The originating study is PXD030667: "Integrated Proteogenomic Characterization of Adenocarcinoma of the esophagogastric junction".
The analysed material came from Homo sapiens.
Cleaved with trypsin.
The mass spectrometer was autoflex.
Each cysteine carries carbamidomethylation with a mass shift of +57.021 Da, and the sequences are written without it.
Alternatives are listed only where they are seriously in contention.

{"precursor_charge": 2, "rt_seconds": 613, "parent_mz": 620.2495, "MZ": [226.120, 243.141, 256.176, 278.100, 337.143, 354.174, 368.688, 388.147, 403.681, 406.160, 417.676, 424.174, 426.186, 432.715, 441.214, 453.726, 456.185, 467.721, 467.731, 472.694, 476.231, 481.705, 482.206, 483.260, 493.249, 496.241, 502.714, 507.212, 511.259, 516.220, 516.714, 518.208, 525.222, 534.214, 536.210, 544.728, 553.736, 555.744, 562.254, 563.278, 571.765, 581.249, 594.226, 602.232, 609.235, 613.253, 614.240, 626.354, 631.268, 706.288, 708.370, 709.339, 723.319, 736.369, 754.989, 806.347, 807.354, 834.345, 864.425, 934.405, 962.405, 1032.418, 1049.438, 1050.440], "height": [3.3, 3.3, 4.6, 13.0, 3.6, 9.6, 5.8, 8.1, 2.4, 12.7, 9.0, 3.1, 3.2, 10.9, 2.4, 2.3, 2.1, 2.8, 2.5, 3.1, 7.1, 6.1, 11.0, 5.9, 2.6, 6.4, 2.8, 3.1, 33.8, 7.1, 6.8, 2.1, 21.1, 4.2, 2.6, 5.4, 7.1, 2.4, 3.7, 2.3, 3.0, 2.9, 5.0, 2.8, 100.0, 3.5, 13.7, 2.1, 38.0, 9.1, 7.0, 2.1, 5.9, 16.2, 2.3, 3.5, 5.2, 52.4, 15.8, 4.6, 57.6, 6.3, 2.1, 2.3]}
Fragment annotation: 278.100 y3 | 406.160 y4 | 534.214 y5 | 631.268 y6 | 256.176 b2 | 609.235 b5 | 706.288 b6 | 834.345 b7 | 417.676 b7++ | 962.405 b8 | 481.705 b8++ | 1049.438 b9 | 525.222 b9++ | 553.736 b10++ | 388.147 y4-H2O | 613.253 y6-H2O | 614.240 y6-NH3 | 511.259 b5-H3PO4 | 736.369 b7-H3PO4 | 368.688 b7-H3PO4++ | 864.425 b8-H3PO4 | 432.715 b8-H3PO4++ | 472.694 b8-H2O++ | 1032.418 b9-NH3 | 476.231 b9-H3PO4++ | 516.220 b9-H2O++ | 516.714 b9-NH3++ | 544.728 b10-H2O++ | 806.347 a7 | 934.405 a8 | 354.174 int(PQQ) | 1050.440 b9 M+1
Match: RVS[Phospho]GEPQQSGD
Estimated confidence: 99%
Molecular formula: C45H75N16O23P | Monoisotopic mass: 1238.4929 Da | Share of listed intensity explained: 81% | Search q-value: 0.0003 | Source protein: Chloride intracellular channel protein 6 (CLIC6, Q96NY7) | Organism: Homo sapiens | Observed mass: 1238.484 Da | Order not shown by the fragments: R1-V2, S3-E5